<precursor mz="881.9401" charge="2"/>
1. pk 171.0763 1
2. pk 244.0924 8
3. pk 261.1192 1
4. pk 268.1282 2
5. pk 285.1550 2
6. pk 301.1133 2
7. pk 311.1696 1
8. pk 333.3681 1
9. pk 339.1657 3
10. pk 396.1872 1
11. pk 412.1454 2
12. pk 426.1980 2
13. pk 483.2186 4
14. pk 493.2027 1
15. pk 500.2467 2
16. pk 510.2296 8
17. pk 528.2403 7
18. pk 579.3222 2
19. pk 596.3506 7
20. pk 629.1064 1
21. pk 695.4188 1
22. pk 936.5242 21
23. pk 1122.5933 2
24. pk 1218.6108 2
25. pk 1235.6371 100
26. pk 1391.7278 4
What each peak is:
596.3506 y6
695.4188 y7
936.5242 y10
1122.5933 y12
1235.6371 y13
1391.7278 y15
244.0924 b3
528.2403 b6
579.3222 y6-NH3
1218.6108 y13-NH3
412.1454 b5-NH3
510.2296 b6-H2O
500.2467 a6
171.0763 internal P[Oxidation]G
285.1550 internal QGV
301.1133 internal GDQ
Suggested sequence: AGDQGVP[Oxidation]GEP[Oxidation]GAVGPLGPR
Certainty: 40%
Precursor neutral mass: 1761.866 Da

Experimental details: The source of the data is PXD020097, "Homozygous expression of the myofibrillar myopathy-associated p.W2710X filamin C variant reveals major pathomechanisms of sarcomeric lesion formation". Sample source (organism): Mus musculus. Recorded for this sample: material: soleus muscle fiber sarcoplasm, laser-microdissected; extract: tryptic digest. Cleaved with trypsin. Spectra were acquired on Q Exactive.